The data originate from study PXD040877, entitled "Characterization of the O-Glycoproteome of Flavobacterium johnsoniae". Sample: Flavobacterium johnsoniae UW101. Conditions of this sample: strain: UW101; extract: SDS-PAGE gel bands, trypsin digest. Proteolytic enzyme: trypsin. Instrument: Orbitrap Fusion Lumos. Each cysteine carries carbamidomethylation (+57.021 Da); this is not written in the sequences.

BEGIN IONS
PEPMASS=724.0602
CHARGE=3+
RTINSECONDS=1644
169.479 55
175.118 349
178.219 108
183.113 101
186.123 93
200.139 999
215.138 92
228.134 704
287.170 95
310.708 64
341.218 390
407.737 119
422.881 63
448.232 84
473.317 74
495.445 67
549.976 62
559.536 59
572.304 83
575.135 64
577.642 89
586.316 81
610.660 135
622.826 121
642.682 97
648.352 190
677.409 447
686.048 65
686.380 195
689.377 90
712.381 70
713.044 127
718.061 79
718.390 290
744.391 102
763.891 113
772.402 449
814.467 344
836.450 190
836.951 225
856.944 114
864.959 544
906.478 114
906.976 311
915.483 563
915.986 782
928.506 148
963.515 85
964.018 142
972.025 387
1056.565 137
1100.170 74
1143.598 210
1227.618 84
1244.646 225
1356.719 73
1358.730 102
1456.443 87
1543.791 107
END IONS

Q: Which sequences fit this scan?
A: NLLTGKGEITSQNHGFAVKR (confidence 99%)

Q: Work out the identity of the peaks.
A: 175.118 = y1, 473.317 = y4, 677.409 = y6, 814.467 = y7, 407.737 = y7^2+, 928.506 = y8, 1056.565 = y9, 1143.598 = y10, 572.304 = y10^2+, 1244.646 = y11, 622.826 = y11^2+, 1543.791 = y14, 772.402 = y14^2+, 836.450 = y15^2+, 864.959 = y16^2+, 915.483 = y17^2+, 610.660 = y17^3+, 972.025 = y18^2+, 648.352 = y18^3+, 686.048 = y19^3+, 228.134 = b2, 341.218 = b3, 1356.719 = b13, 1227.618 = y11-NH3, 763.891 = y14-NH3^2+, 906.478 = y17-H2O^2+, 906.976 = y17-NH3^2+, 963.515 = y18-NH3^2+, 200.139 = a2, 718.061 = prec-H2O^3+, 718.390 = prec-NH3^3+, 186.123 = int GK, 215.138 = int LT, 287.170 = int TGK, 836.951 = y15^2+ 13C, 915.986 = y17^2+ 13C, 964.018 = y18-NH3^2+ 13C